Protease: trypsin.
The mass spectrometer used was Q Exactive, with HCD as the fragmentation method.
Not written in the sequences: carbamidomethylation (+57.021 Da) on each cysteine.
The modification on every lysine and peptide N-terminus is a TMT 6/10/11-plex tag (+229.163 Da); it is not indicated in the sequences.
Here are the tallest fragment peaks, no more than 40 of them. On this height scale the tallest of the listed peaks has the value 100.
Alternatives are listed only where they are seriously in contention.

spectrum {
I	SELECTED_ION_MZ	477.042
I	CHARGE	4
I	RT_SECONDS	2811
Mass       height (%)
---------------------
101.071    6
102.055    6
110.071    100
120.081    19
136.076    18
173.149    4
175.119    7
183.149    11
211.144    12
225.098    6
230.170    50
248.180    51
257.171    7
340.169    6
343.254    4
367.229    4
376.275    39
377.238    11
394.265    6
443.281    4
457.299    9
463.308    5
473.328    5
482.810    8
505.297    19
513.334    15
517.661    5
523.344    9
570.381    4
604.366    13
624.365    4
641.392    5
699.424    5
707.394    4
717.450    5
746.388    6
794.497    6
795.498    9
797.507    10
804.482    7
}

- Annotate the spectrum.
  y1+ 376.275 | y2+ 513.334 | y2++ 257.171 | y3+ 641.392 | y6++ 482.810 | b1+ 377.238 | b2+ 505.297 | b3+ 604.366 | b4+ 717.450 | b5+ 804.482 | y3-NH3+ 624.365 | int. PL-CO 183.149 | int. PL 211.144 | int. SH 225.098 | Imm-Q 101.071 | Imm-H 110.071 | Imm-F 120.081 | tag ion 230.170

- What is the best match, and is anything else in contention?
  FQVISHPLIQHK, probability 99%

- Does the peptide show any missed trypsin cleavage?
  The peptide contains none.

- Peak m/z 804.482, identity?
  m/z 804.482 corresponds to b5+, i.e. the first 5 residues (FQVIS), charge 1+.

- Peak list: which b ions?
  b1, b2, b3, b4 and b5.